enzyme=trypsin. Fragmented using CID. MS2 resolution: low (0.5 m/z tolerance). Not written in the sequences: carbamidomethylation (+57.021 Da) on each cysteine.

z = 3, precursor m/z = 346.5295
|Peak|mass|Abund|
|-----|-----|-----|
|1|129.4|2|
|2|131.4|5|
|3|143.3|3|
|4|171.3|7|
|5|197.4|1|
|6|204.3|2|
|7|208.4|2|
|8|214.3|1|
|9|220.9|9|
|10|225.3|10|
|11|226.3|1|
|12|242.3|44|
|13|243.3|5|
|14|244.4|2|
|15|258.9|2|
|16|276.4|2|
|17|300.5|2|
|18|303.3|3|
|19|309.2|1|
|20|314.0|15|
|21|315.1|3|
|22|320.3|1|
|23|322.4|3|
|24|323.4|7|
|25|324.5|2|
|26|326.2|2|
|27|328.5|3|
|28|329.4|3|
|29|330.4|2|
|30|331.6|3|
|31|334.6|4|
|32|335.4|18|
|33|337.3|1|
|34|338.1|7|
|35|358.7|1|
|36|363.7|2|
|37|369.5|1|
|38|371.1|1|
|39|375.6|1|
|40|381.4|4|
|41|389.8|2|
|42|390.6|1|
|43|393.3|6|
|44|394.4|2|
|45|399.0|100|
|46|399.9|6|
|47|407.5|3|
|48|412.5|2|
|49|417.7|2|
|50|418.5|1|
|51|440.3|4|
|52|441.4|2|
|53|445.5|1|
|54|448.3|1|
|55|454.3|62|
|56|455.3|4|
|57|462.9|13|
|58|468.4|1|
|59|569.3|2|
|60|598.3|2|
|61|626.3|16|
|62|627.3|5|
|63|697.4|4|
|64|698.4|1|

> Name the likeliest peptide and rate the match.
LQVAGEVHGK
Probability correct: 99%

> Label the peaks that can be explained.
399.0 y8++ | 242.3 b2 | 626.3 y6 | 314.0 y6++ | 462.9 y9++ | 220.9 y4++ | 627.3 y6 13C | 440.3 y4